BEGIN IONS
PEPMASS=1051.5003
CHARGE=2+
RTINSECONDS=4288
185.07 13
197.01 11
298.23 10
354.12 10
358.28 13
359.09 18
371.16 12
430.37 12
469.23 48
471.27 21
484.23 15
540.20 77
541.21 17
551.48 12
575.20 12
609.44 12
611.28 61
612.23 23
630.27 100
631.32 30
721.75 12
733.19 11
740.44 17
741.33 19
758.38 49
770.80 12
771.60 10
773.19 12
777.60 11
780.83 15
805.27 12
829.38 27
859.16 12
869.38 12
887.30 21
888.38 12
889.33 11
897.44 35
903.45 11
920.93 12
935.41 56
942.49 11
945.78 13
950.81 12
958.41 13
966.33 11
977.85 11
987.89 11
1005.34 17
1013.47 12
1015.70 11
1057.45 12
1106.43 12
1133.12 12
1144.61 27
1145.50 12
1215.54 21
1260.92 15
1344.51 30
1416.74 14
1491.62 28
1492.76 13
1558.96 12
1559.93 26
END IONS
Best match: [-17.0265]-QLEDAAFEASDLAQPASDLK
Posterior probability: 0.99
Competing matches: n/a
Elemental formula: C91H140N22O35 | Explained intensity: 54% | Backbone bonds with an ion: 11 of 19 | Residues the ladder does not order: Q1-E3, F7-E8, P15-K20
Identified fragments: y6 (630.27), b5 (540.20), b6 (611.28), y7 (758.38), b4 (469.23), b13 or y13 (1344.51), y6 M+1 (631.32), y14 (1491.62), y8 (829.38), y11 (1144.61), b6 M+1 (612.23), b8 (887.30), y12 (1215.54), y7-NH3 or b7-NH3 (741.33), b5 M+1 (541.21), b9 (958.41), y14 M+1 (1492.76), y10 (1057.45), y11 M+1 (1145.50), b8 M+1 (888.38), b8-H2O (869.38), y9 (942.49), a2 (197.01), b3 (354.12)

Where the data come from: Protease: trypsin. Acquisition details: instrument Orbitrap Fusion, fragmentation HCD. The fragment scans are low resolution (about ±0.5 m/z).